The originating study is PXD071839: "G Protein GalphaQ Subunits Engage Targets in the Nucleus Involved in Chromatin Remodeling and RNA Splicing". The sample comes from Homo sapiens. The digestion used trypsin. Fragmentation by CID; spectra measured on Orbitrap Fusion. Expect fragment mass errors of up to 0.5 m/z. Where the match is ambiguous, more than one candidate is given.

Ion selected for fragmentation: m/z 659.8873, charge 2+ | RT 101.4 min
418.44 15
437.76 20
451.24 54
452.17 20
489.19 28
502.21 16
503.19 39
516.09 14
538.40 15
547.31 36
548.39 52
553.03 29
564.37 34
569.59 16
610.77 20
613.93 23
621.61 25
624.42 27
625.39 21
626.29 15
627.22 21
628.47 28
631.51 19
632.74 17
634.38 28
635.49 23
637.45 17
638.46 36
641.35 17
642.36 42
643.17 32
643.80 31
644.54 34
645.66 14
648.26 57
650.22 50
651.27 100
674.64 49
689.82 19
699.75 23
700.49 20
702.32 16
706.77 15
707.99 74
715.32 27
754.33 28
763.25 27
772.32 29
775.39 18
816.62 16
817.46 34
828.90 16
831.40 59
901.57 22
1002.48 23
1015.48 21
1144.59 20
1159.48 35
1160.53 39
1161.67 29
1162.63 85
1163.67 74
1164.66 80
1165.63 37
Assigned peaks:
648.26: a3
451.24: y7++
547.31: b2
772.32: y6
754.33: y6-H2O
901.57: y7
1144.59: b7
775.39: b4
418.44: b1
Peptide call: (+304.21)-LEEVQQLR
Est. probability: 95%
Chemical formula: C51[13C]7H100N14[15N]2O18; Calculated monoisotopic mass: 1317.7577 Da; Share of listed intensity explained: 14%; Bonds covered: 4 of 7; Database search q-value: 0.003